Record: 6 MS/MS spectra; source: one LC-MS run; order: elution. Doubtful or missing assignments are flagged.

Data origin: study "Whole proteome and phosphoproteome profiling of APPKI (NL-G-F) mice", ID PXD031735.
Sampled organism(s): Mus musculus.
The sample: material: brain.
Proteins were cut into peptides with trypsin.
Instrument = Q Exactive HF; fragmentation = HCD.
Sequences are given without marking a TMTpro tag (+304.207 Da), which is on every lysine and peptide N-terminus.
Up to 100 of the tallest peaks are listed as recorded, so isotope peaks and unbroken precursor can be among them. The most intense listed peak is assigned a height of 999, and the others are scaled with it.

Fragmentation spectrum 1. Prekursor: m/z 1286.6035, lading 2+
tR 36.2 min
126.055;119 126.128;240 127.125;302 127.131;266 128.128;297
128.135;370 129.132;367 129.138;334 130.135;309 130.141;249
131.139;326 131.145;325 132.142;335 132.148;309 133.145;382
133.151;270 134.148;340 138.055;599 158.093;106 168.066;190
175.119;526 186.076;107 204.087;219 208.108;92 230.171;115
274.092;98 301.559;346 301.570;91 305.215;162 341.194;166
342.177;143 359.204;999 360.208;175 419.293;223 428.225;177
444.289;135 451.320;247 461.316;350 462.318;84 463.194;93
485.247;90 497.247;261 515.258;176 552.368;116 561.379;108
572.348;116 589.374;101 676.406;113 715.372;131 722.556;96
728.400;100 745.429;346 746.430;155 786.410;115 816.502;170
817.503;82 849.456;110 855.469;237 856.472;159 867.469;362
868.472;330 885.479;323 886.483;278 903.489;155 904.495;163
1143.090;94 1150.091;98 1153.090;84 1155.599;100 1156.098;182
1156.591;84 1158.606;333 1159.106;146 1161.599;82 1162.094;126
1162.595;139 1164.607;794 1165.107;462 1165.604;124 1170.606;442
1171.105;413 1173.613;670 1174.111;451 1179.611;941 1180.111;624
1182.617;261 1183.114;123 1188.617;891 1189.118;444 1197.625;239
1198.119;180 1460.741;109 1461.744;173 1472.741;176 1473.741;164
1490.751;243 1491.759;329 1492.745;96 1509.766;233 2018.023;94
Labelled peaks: 126.128 = reporter, 127.125 = reporter, 127.131 = reporter, 128.128 = reporter, 128.135 = reporter, 129.132 = reporter, 129.138 = reporter, 130.135 = reporter, 130.141 = reporter, 131.139 = reporter, 131.145 = reporter, 132.142 = reporter, 132.148 = reporter, 133.145 = reporter, 133.151 = reporter, 134.148 = reporter, 158.093 = y1-NH3, 175.119 = y1, 305.215 = cleaved tag, 341.194 = y3-H2O, 342.177 = y3-NH3, 359.204 = y3, 360.208 = y3 13C, 428.225 = y4-H3PO4, 461.316 = b1, 462.318 = b1 13C, 515.258 = y5-H3PO4, 561.379 = a2, 572.348 = b2-NH3, 589.374 = b2, 676.406 = b3, 715.372 = y7-H3PO4, 745.429 = b4-H3PO4, 746.430 = b4-H3PO4 13C, 786.410 = y8-H3PO4, 885.479 = y9-H3PO4, 886.483 = y9-H3PO4 13C, 1490.751 = b11-H3PO4, 1491.759 = b11-H3PO4 13C
Best candidate: RQSS[Phospho]VTSQSQDVASLSS[Phospho]PSR with an M+1 precursor 35%; else RQSSVT[Phospho]SQSQDVASLSS[Phospho]PSR with an M+1 precursor 20%; else RQSSVTSQS[Phospho]QDVASLSS[Phospho]PSR with an M+1 precursor 15%; else RQSSVTS[Phospho]QSQDVASLSS[Phospho]PSR with an M+1 precursor 10%; else something else 20%
Positional isomers that this scan does not fully resolve.
Protein's organism: Mus musculus

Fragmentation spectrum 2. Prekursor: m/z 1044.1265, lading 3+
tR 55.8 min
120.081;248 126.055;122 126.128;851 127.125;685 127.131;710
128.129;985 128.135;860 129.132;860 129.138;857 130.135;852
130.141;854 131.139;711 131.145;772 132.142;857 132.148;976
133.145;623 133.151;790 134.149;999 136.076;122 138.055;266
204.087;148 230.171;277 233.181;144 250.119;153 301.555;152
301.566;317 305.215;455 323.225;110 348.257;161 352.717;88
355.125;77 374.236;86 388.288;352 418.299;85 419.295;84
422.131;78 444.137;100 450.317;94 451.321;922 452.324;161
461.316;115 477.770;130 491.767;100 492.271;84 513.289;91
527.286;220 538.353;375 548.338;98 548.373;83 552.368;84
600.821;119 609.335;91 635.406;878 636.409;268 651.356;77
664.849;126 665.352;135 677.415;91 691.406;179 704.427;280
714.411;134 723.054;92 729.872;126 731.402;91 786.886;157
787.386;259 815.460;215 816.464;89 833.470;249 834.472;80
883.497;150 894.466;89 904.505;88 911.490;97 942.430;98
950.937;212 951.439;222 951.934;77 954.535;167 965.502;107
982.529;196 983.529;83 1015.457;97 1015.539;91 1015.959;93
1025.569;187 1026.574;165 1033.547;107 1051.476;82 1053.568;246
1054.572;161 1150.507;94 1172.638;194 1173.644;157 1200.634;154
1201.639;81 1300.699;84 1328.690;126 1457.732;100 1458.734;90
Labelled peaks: 120.081 = imm. F, 126.128 = reporter, 127.125 = reporter, 127.131 = reporter, 128.129 = reporter, 128.135 = reporter, 129.132 = reporter, 129.138 = reporter, 130.135 = reporter, 130.141 = reporter, 131.139 = reporter, 131.145 = reporter, 132.142 = reporter, 132.148 = reporter, 133.145 = reporter, 133.151 = reporter, 134.149 = reporter, 136.076 = imm. Y, 305.215 = cleaved tag, 352.717 = y4-H3PO4^2, 451.321 = y1, 452.324 = y1 13C, 461.316 = b1, 491.767 = b6^2, 492.271 = b6^2 13C, 527.286 = b7^2, 538.353 = y2, 600.821 = b8^2, 635.406 = y3, 636.409 = y3 13C, 664.849 = b9^2, 665.352 = b9^2 13C, 691.406 = b3, 704.427 = y4-H3PO4, 731.402 = b4-NH3, 786.886 = b11^2, 787.386 = b11^2 13C, 833.470 = y5-H3PO4, 834.472 = y5-H3PO4 13C, 883.497 = a5, 894.466 = b5-NH3, 904.505 = y6-H3PO4, 911.490 = b5, 950.937 = b15-H3PO4^2, 951.439 = b15-H3PO4^2 13C, 951.934 = b15-H3PO4^2 13C2, 954.535 = a6, 965.502 = b6-NH3, 982.529 = b6, 983.529 = b6 13C, 1015.457 = b16-H3PO4^2, 1015.959 = b16-H3PO4^2 13C, 1025.569 = a7, 1026.574 = a7 13C, 1033.547 = y7-H3PO4, 1053.568 = b7, 1054.572 = b7 13C, 1172.638 = a8, 1173.644 = a8 13C, 1200.634 = b8, 1201.639 = b8 13C, 1300.699 = a9, 1328.690 = b9, 1457.732 = b10, 1458.734 = b10 13C
Best candidate: RTEGYAAFQEDSS[Phospho]GDEAES[Phospho]PSK with an M+1 precursor 50%; else RTEGYAAFQEDS[Phospho]SGDEAES[Phospho]PSK with an M+1 precursor 45%
Positional isomers that this scan does not fully resolve.
Protein's organism: Mus musculus

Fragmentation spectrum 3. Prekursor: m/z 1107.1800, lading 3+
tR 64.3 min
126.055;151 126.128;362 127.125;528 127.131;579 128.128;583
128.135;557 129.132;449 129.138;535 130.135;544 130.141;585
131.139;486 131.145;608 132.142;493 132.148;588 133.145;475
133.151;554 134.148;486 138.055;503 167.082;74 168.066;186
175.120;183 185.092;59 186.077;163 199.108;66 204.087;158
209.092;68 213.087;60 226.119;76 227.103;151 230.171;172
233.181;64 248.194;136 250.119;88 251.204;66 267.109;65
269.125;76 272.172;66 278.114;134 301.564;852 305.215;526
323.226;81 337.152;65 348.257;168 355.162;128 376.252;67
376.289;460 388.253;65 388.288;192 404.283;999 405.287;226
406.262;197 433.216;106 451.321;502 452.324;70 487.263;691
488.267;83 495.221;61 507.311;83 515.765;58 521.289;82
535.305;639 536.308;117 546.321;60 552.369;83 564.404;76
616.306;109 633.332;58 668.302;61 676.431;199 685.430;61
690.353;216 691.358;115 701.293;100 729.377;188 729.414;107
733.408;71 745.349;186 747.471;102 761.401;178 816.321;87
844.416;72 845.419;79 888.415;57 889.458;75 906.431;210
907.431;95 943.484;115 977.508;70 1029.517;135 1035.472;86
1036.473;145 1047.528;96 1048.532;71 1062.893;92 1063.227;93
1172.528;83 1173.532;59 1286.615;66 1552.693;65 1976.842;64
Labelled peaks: 126.128 = reporter, 127.125 = reporter, 127.131 = reporter, 128.128 = reporter, 128.135 = reporter, 129.132 = reporter, 129.138 = reporter, 130.135 = reporter, 130.141 = reporter, 131.139 = reporter, 131.145 = reporter, 132.142 = reporter, 132.148 = reporter, 133.145 = reporter, 133.151 = reporter, 134.148 = reporter, 175.120 = y1, 305.215 = cleaved tag, 406.262 = b1, 433.216 = y4, 507.311 = a2, 535.305 = b2, 536.308 = b2 13C, 616.306 = y6-NH3, 633.332 = y6, 690.353 = y7, 691.358 = y7 13C, 733.408 = a4, 761.401 = b4, 888.415 = y9-H2O, 889.458 = b5, 906.431 = y9, 907.431 = y9 13C, 1029.517 = b7-H2O, 1035.472 = y10, 1036.473 = y10 13C, 1047.528 = b7, 1048.532 = b7 13C, 1172.528 = y11, 1173.532 = y11 13C
Best candidate: TEPEQGTLY[Phospho]SPEQTSLHESEGSLGNSR with an M+2 precursor 45%; else TEPEQGTLYS[Phospho]PEQTSLHESEGSLGNSR with an M+2 precursor 25%; else TEPEQGTLYSPEQTS[Phospho]LHESEGSLGNSR with an M+2 precursor 15%; else TEPEQGTLYSPEQT[Phospho]SLHESEGSLGNSR with an M+2 precursor 10%
Positional isomers that this scan does not fully resolve.
Protein's organism: Mus musculus

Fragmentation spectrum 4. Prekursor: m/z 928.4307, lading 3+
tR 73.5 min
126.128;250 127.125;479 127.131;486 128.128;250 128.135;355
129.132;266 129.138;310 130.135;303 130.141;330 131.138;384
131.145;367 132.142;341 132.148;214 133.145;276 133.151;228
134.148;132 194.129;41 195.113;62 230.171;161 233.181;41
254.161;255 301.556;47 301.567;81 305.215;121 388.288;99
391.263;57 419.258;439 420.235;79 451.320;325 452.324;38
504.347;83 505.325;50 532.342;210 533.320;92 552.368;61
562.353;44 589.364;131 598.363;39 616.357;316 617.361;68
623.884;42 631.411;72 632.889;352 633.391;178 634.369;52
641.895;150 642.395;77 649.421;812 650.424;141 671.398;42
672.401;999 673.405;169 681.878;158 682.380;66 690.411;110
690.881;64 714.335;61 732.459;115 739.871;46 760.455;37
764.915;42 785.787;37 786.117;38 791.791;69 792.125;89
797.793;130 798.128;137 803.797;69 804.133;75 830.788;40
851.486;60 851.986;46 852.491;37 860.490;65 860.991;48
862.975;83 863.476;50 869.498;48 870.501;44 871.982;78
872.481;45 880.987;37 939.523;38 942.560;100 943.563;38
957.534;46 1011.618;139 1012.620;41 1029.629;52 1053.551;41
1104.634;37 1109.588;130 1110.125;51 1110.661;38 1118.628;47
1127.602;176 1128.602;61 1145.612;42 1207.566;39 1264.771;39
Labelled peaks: 126.128 = reporter, 127.125 = reporter, 127.131 = reporter, 128.128 = reporter, 128.135 = reporter, 129.132 = reporter, 129.138 = reporter, 130.135 = reporter, 130.141 = reporter, 131.138 = reporter, 131.145 = reporter, 132.142 = reporter, 132.148 = reporter, 133.145 = reporter, 133.151 = reporter, 134.148 = reporter, 254.161 = internal PR, 305.215 = cleaved tag, 391.263 = a1, 419.258 = b1, 451.320 = y1, 452.324 = y1 13C, 504.347 = a2, 532.342 = b2, 552.368 = y2, 589.364 = b3, 631.411 = y3-H2O, 649.421 = y3, 650.424 = y3 13C, 672.401 = b4-H2O, 673.405 = b4-H2O 13C, 681.878 = y9-H3PO4^2, 682.380 = y9-H3PO4^2 13C, 690.411 = b4, 732.459 = y4-H3PO4, 739.871 = b11-H3PO4^2, 957.534 = b7-H3PO4, 1109.588 = y7-H3PO4, 1207.566 = y7
Best candidate: NLGTPTS[Phospho]ST[Phospho]PRPS[Phospho]IT[Phospho]PTK 15%; else NLGTPTS[Phospho]S[Phospho]T[Phospho]PRPSIT[Phospho]PTK 15%; else NLGTPT[Phospho]SST[Phospho]PRPS[Phospho]IT[Phospho]PTK 15%; else NLGTPT[Phospho]SS[Phospho]T[Phospho]PRPSIT[Phospho]PTK 10%; else something else 45%
Positional isomers that this scan does not fully resolve.

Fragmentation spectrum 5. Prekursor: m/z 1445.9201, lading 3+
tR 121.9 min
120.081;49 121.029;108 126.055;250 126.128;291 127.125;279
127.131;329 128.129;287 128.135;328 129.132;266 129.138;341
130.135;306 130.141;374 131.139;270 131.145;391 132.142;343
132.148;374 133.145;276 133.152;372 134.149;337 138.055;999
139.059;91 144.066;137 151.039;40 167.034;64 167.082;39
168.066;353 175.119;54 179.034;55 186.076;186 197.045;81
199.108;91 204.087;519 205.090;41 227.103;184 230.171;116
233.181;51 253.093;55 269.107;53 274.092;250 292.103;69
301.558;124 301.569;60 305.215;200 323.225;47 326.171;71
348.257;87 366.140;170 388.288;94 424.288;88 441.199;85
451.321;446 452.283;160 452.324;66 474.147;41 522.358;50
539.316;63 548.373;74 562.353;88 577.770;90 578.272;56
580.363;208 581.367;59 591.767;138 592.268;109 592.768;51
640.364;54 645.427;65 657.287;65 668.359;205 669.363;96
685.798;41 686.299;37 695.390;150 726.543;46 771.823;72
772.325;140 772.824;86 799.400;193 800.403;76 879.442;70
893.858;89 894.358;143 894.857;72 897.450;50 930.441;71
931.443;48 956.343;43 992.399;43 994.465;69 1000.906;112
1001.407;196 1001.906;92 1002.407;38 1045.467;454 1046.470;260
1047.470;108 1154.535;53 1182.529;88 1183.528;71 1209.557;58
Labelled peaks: 120.081 = imm. F, 126.128 = reporter, 127.125 = reporter, 127.131 = reporter, 128.129 = reporter, 128.135 = reporter, 129.132 = reporter, 129.138 = reporter, 130.135 = reporter, 130.141 = reporter, 131.139 = reporter, 131.145 = reporter, 132.142 = reporter, 132.148 = reporter, 133.145 = reporter, 133.152 = reporter, 134.149 = reporter, 305.215 = cleaved tag, 326.171 = internal DLP, 424.288 = a1, 441.199 = internal PEVD, 451.321 = y1, 452.283 = b1, 452.324 = y1 13C, 539.316 = b2, 562.353 = y2-H2O, 580.363 = y2, 581.367 = y2 13C, 591.767 = b7^2, 592.268 = b7^2 13C, 592.768 = b7^2 13C2, 640.364 = a3, 657.287 = b8^2, 668.359 = b3, 669.363 = b3 13C, 685.798 = b9^2, 686.299 = b9^2 13C, 695.390 = y3, 771.823 = b11^2, 772.325 = b11^2 13C, 772.824 = b11^2 13C2, 799.400 = b4, 800.403 = b4 13C, 879.442 = y5-H2O, 893.858 = b13^2, 894.358 = b13^2 13C, 894.857 = b13^2 13C2, 897.450 = y5, 930.441 = b5, 931.443 = b5 13C, 994.465 = y6-H2O, 1000.906 = b15^2, 1001.407 = b15^2 13C, 1001.906 = b15^2 13C2, 1002.407 = b15^2 13C3, 1045.467 = b6, 1046.470 = b6 13C, 1047.470 = b6 13C2, 1154.535 = a7, 1182.529 = b7, 1183.528 = b7 13C, 1209.557 = y8-H3PO4
Best candidate: FSEMMDHMGGDEDVDLPEVDGADDDS[Phospho]QDSDDEK with an M+2 precursor 95%
Bond coverage: 16 of 32
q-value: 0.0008
Protein's organism: Mus musculus

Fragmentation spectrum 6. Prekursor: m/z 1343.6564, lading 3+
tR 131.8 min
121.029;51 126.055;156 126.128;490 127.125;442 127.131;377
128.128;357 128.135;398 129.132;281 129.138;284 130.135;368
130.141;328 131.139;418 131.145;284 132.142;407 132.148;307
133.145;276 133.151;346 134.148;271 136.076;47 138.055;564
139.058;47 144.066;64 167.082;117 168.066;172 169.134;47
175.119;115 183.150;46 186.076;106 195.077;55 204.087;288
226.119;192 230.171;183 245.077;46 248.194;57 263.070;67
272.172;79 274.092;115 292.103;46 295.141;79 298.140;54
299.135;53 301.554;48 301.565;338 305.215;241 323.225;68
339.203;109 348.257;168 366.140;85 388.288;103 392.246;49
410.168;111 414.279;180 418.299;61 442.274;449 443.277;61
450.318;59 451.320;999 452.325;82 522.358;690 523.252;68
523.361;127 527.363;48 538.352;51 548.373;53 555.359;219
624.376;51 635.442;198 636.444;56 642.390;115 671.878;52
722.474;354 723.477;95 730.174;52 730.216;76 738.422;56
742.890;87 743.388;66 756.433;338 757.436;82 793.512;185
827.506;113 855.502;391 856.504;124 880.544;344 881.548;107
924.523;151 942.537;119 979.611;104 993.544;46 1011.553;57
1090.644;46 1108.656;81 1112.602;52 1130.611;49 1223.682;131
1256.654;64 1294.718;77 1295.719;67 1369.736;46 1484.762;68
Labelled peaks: 126.128 = reporter, 127.125 = reporter, 127.131 = reporter, 128.128 = reporter, 128.135 = reporter, 129.132 = reporter, 129.138 = reporter, 130.135 = reporter, 130.141 = reporter, 131.139 = reporter, 131.145 = reporter, 132.142 = reporter, 132.148 = reporter, 133.145 = reporter, 133.151 = reporter, 134.148 = reporter, 226.119 = internal PQ, 245.077 = internal DE, 263.070 = internal DM[Oxidation], 305.215 = cleaved tag, 339.203 = internal PQL, 414.279 = a1, 442.274 = b1, 443.277 = b1 13C, 451.320 = y1, 452.325 = y1 13C, 522.358 = y2, 523.361 = y2 13C, 527.363 = a2, 555.359 = b2, 624.376 = b3-H2O, 635.442 = y3, 636.444 = y3 13C, 642.390 = b3, 722.474 = y4, 723.477 = y4 13C, 738.422 = b4-H2O, 742.890 = b12-H3PO4^2, 743.388 = b12-H3PO4^2 13C, 756.433 = b4, 757.436 = b4 13C, 793.512 = y5, 827.506 = a5, 855.502 = b5, 856.504 = b5 13C, 880.544 = y6, 881.548 = y6 13C, 924.523 = b6-H2O, 942.537 = b6, 979.611 = y7, 1011.553 = b7-H2O, 1090.644 = y8-H2O, 1108.656 = y8, 1112.602 = b8-H2O, 1130.611 = b8, 1223.682 = y9, 1256.654 = b10-H3PO4, 1294.718 = y10, 1295.719 = y10 13C, 1369.736 = b11-H3PO4, 1484.762 = b12-H3PO4
Best candidate: HLSNVSSTGS[Phospho]IDM[Oxidation]VDS[Phospho]PQLATLADEVSASLAK with an M+1 precursor 75%; else HLSNVSSTGS[Phospho]IDM[Oxidation]VDSPQLAT[Phospho]LADEVSASLAK with an M+1 precursor 15%; else HLSNVSST[Phospho]GSIDM[Oxidation]VDS[Phospho]PQLATLADEVSASLAK with an M+1 precursor 5%
Positional isomers that this scan does not fully resolve.
Protein's organism: Mus musculus